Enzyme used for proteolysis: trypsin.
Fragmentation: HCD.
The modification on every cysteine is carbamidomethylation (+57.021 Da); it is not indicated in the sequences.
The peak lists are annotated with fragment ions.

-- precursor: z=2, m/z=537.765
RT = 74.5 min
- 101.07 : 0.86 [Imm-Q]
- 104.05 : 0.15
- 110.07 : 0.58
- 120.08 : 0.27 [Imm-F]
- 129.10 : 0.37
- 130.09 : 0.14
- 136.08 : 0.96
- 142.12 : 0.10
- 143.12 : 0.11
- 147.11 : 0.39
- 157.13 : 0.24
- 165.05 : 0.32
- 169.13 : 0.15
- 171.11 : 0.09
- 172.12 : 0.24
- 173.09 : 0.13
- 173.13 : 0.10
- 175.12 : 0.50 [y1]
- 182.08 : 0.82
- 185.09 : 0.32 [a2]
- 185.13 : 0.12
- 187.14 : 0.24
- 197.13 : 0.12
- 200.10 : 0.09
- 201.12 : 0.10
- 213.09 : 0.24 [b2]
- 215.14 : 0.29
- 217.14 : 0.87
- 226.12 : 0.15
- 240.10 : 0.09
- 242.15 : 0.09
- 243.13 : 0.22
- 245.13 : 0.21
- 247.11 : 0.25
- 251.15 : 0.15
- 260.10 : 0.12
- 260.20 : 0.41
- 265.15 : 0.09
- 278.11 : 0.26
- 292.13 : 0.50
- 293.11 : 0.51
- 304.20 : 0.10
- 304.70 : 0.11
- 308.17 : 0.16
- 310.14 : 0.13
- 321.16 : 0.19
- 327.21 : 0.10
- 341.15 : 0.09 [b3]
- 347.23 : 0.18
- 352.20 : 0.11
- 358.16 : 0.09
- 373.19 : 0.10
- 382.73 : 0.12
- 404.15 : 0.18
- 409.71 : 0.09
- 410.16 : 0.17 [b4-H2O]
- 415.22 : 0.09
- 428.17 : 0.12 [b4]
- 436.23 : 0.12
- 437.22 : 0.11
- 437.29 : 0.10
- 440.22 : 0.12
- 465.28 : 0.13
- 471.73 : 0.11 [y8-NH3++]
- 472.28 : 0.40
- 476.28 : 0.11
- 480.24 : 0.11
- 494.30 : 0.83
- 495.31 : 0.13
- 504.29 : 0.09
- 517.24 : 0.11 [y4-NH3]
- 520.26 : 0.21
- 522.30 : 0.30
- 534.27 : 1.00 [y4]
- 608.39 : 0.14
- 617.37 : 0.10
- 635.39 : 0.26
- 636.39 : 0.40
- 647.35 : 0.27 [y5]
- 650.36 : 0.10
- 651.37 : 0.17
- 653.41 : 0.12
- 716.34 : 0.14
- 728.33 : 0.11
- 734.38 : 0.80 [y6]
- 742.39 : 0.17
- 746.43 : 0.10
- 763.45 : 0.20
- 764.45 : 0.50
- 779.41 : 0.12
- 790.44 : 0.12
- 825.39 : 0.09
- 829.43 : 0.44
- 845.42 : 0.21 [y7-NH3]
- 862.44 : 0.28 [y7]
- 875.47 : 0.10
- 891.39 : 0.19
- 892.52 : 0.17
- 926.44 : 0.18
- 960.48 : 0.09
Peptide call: DPQSLPFDR (high)
Modifications: none; Formula: C47H71N13O16; Monoisotopic mass: 1073.5142 Da; Stretches of unproven order: D1-P2, P6-D8